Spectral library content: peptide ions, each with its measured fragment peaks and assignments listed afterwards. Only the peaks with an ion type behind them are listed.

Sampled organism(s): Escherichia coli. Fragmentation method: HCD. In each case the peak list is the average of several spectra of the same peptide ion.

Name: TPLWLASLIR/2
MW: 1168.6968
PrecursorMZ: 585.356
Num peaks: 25
86.097 80 imm L/I
159.092 16 imm W
171.113 39 a2
175.119 22 y1
183.149 28 int PL-28
199.108 39 b2
201.123 5 int SL
211.144 21 int PL
271.176 4 y2-17
288.203 3 y2
294.181 13 b3-18
312.191 34 b3
397.223 11 int PLW
401.287 3 y3
470.275 9 a4
488.319 16 y4
498.270 10 b4
510.308 4 int PLWL
534.832 9 y9(2+)
559.356 58 y5
576.349 3 precursor-18(2+)
672.440 87 y6
858.519 100 y7
971.603 44 y8
1068.654 4 y9
Reliability: 99%

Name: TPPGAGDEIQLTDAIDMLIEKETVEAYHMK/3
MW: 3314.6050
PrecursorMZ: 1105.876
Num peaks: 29
278.153 25 y2
398.169 16 int PGAGD
415.217 34 y3
424.221 17 b5
578.277 19 y4
618.309 13 y10(2+)
649.315 27 y5
778.359 24 y6
838.399 18 b9
861.436 15 y14(2+)
877.426 15 y7
966.459 16 b10
978.478 34 y8
1039.847 46 y28(3+)
1072.198 87 y29(3+)
1079.539 18 b11
1100.213 17 precursor-17(3+)
1107.519 48 y9
1119.054 14 y19(2+)
1235.616 33 y10
1360.687 15 y23(2+)
1364.660 45 y11
1446.716 20 y25(2+)
1477.744 33 y12
1511.240 23 b28-17(2+)
1550.261 14 y28-18(2+)
1559.269 100 y28(2+)
1590.826 14 y13
1721.868 17 y14
Reliability: 99%

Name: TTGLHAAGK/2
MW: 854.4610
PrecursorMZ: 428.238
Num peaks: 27
110.071 62 imm H
129.102 52 y1-18
130.086 100 y1-17
147.113 41 y1
159.077 11 int TG
175.107 64 a2
181.109 7 int HA-28
185.092 20 b2-18
186.124 9 y2-18
203.103 23 b2
204.134 27 y2
209.104 25 int HA
242.114 19 b3-18
242.138 13 y5(2+)
260.124 7 b3
275.171 20 y3
280.141 8 int HAA
308.172 37 int GLH
327.190 14 y7(2+)
346.209 34 y4
377.714 24 y8(2+)
379.209 29 int GLHA
409.220 8 int TGLH
483.268 43 y5
596.352 9 y6
653.373 58 y7
754.421 15 y8
Reliability: 99%

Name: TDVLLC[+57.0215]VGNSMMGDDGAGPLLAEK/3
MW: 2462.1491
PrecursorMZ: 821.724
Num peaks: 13
217.082 51 b2
258.145 42 y2-18
316.150 93 b3
347.192 60 y3
429.234 44 b4
460.276 31 y4
670.412 37 y6
727.435 100 y7
798.470 21 y8
855.493 51 y9
970.518 38 y10
1142.571 74 y12
1273.605 29 y13
Reliability: 99%